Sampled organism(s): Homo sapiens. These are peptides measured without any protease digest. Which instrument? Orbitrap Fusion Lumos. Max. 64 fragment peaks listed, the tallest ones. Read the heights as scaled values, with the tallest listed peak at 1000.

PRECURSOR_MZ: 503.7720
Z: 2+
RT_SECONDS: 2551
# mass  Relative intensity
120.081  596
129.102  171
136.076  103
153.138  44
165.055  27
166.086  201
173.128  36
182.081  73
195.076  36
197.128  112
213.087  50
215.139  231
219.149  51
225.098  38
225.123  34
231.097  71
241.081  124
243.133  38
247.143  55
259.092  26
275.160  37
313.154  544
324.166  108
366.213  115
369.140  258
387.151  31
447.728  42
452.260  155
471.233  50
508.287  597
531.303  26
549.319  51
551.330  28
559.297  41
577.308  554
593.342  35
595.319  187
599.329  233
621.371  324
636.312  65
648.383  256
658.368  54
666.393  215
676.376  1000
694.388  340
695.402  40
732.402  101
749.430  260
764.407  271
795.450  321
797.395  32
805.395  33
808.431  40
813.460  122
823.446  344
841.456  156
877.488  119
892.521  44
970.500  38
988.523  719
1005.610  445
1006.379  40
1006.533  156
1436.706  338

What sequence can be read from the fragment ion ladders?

At charge 2+, a precursor m/z of 503.7720 gives a neutral mass of 1005.529 Da.

For the y series, read from the C-terminus and start from water plus a proton (19.018):
y1 166.086: +147.068 = F
y2 313.154: +147.068 = F
y(n) 636.312: +323.158 = a gap (could be H + W, in either order)
y(n) 764.407: +128.095 = K
y(n) 877.488: +113.081 = L/I
Spacing between the final y ion and MH+: 129.05 = E

b-ion series, N-terminus onward, starting at 1.007 (a proton):
b2 243.133: +242.126 = a gap (could be E + L/I, or K + N, in either order)
b(n) 595.319: +352.186 = a stretch that the mass alone does not identify
b(n) 694.388: +99.069 = V
b(n) 841.456: +147.068 = F
From the final b ion to the full peptide (MH+, water subtracted): 147.07 = F

From b 595.319, y 636.312 and the neutral mass: 224.09 = a gap (could be H + S, in either order)

Reading, N- to C-terminus: ELK[gap 224.09]VFF (unresolved stretches are given as masses). L is written for L/I.

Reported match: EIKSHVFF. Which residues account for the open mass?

The gap of 224.09 is SH, calculated 224.091.
The whole peptide comes to 1005.528 Da, against 1005.529 measured.

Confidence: secure, 99%
Fragment ions: b(6)-H2O+ (676.376), imm(F) (120.081), b(5)-H2O+ (577.308), y(2)+ (313.154), b(7)-H2O+ (823.446), b(6)+ (694.388), y(6)+ (764.407), a(2)+ (215.139), a(6)+ (666.393), y(1)+ (166.086), b(5)+ (595.319), b(7)+ (841.456), p+ (1006.533), internal-KSHV (452.260), a(7)+ (813.460), y(7)+ (877.488), internal-SHV (324.166), y(5)+ (636.312), internal-VF (247.143), internal-VF-CO (219.149), internal-SHVF (471.233), b(2)+ (243.133), internal-SH (225.098), b(2)-H2O+ (225.123)
Likely interfering peptide: EEQLGRLY [z=2] - y(1)+ (182.081), b(2)+ (259.092), b(3)+ (387.151), y(4)+ (508.287), y(5)+ (621.371), y(6)+ (749.430)